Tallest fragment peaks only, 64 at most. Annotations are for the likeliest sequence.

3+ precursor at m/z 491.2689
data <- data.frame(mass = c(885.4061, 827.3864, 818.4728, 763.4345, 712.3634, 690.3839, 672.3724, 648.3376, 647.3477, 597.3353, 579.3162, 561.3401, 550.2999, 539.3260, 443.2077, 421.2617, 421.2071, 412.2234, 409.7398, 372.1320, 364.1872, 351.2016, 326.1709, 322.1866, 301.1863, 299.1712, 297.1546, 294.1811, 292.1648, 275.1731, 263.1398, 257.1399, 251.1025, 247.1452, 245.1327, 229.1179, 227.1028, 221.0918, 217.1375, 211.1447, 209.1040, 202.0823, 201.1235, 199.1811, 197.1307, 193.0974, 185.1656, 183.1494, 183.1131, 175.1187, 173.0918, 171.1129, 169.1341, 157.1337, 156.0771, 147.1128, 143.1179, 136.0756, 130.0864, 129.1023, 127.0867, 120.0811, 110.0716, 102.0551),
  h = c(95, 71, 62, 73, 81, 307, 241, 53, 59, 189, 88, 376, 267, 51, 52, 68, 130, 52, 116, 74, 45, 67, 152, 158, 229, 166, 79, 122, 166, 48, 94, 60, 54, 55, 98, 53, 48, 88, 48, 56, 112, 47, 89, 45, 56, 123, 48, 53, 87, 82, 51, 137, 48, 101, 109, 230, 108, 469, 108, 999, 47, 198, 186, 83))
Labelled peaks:
E immonium	102.0551
H immonium	110.0716
y1-H2O	129.1023
y1-NH3	130.0864
y1	147.1128
b2	209.1040
int. PAQ	297.1546
y6++	299.1712
y3	301.1863
b3	322.1866
int. VEP	326.1709
y4-NH3	412.2234
b4	421.2617
b5	550.2999
y6	597.3353
b6	647.3477
y7	712.3634
Possible sequences:
1. AHLVEPLDPAQPGK - 0.99
Modifications: none
Monoisotopic mass: 1470.7831 Da
Matched intensity: 40%
Protein match: Cytoplasmic aconitate hydratase (ACO1, Q0VCU1)
Residues: 6-19
Measured neutral mass: 1470.785 Da

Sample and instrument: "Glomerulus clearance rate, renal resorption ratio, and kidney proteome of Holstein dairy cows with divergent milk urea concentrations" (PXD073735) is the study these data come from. Derived from Bos taurus. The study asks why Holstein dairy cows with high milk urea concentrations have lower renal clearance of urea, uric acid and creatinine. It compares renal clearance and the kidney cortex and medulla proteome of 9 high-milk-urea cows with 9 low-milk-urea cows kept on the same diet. Conditions of this sample: strain: German Holstein; material: kidney cortex and medulla; medium: total mixed ration, 15% crude protein. The proteins were cleaved with trypsin. Note that the instrument was Q Exactive HF.